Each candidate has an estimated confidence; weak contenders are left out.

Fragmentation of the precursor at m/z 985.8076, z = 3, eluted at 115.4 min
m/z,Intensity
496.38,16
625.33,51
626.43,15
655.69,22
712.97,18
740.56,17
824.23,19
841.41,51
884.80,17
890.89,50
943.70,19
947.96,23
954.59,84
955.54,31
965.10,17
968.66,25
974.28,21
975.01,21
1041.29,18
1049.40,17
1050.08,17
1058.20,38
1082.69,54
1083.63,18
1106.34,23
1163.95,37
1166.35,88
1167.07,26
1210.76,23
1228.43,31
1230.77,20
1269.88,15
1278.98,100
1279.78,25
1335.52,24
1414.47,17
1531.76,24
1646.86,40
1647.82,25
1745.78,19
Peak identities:
y4 496.38
y5 625.33
y5 M+1 626.43
y11 2+ 655.69
y12 2+ 712.97
y6 740.56
b15 2+ 824.23
y7 841.41
y23 3+ 890.89
y25 3+ 947.96
y8 954.59
y8 M+1 955.54
b19 2+ 1058.20
y9 1082.69
y9 M+1 1083.63
y19 2+ 1106.34
y20 2+ 1163.95
b21 2+ 1166.35
y10 1210.76
y21 2+ 1228.43
b22 2+ 1230.77
y22-H2O 2+ 1269.88
y22 2+ 1278.98
y23 2+ 1335.52
b14 1531.76
b15 1646.86
b15 M+1 1647.82
b16 1745.78
Hits:
1. NGDITEDELRASTEDVQKLTDEYVSK, confident
Modified residues: none; Formula: C123H199N33O51; Calculated monoisotopic mass: 2954.3993 Da; Mass error: +0.6 ppm; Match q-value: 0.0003; Protein: Ribosome-recycling factor (frr, P81101); Location: 145-170; Taxon: Bacillus subtilis; Measured neutral mass: 2954.401 Da

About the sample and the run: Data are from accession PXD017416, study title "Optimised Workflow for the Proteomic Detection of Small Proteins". Species: Bacillus subtilis subsp. subtilis str. 168. The sample: strain: 168 trp+; material: cells; extract: Lys-C digest; method: LTQ Orbitrap Elite, CID. The technique used to fragment the peptides was CID. Fragment m/z values are accurate only to about 0.5.